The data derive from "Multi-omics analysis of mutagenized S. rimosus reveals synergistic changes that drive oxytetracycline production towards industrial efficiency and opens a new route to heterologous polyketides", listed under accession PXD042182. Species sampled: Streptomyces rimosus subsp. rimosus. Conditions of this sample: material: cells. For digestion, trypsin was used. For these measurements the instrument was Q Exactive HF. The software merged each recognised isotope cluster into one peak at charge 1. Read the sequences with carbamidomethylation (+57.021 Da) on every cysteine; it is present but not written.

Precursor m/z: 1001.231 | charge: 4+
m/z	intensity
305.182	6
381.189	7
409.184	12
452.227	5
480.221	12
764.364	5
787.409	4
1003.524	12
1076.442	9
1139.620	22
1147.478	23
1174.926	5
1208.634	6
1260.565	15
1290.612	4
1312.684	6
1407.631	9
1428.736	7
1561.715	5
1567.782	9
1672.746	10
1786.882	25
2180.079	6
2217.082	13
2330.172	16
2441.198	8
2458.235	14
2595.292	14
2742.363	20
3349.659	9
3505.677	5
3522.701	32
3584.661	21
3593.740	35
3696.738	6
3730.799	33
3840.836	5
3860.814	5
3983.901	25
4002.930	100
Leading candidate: AAEHAGDDATHAIFHQLNSSFITPFDREDIYNLASK 90%
Modified residues: none; Calculated monoisotopic mass: 4000.8980 Da; Backbone bonds with an ion: 14 of 35; Source protein: Pit accessory protein (SRIMR7_16815, A0ABY3Z185); Neutral mass: 4000.895 Da
Annotation: y3 = 305.182, a4 = 381.189, b4 = 409.184, a5 = 452.227, b5 = 480.221, b11 = 1076.442, b12 = 1147.478, y10 = 1208.634, b13 = 1260.565, b14 = 1407.631, y13 = 1567.782, b16 = 1672.746, y19 = 2217.082, y20 = 2330.172, y21-NH3 = 2441.198, y21 = 2458.235, y22 = 2595.292, y23 = 2742.363, y31-NH3 = 3505.677, y31 = 3522.701, b32 = 3584.661, y32 = 3593.740, y33 = 3730.799